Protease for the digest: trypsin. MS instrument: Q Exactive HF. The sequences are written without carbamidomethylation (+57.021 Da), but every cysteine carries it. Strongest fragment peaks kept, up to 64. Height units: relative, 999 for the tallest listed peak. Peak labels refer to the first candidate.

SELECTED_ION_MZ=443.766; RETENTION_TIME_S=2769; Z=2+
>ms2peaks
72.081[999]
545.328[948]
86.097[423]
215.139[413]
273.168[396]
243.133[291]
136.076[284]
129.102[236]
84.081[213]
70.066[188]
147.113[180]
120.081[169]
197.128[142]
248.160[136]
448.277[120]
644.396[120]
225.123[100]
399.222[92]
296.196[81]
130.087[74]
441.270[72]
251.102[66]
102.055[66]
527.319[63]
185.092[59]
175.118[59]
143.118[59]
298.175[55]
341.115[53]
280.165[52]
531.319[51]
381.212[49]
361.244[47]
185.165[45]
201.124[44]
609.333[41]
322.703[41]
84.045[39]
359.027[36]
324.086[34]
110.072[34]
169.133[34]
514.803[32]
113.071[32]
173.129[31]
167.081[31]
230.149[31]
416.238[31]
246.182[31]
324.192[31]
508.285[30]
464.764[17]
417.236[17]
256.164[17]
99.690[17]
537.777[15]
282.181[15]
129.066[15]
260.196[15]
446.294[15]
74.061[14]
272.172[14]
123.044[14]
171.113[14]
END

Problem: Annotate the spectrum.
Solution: y1 147.11 | y2 248.16 | y3 361.24 | y4 448.28 | y5 545.33 | y5²⁺ 273.17 | y6 644.40 | y6²⁺ 322.70 | b2 243.13 | y1-H2O 129.10 | y1-NH3 130.09 | y2-H2O 230.15 | y5-H2O 527.32 | b2-H2O 225.12 | b3-H2O 324.19 | a1 102.06 | a2 215.14 | PS-H2O internal 167.08 | VP-CO internal 169.13 | SL-CO internal 173.13 | PS internal 185.09 | VP internal 197.13 | SL internal 201.12 | PSL-H2O internal 280.17 | PSL internal 298.18 | PSLT internal 399.22 | imm(P) 70.07 | imm(V) 72.08 | imm(T) 74.06 | imm(E-H2O) 84.05 | imm(K-NH3) 84.08 | imm(L/I) 86.10

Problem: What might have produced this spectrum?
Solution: ELVPSLTK
Confidence: confident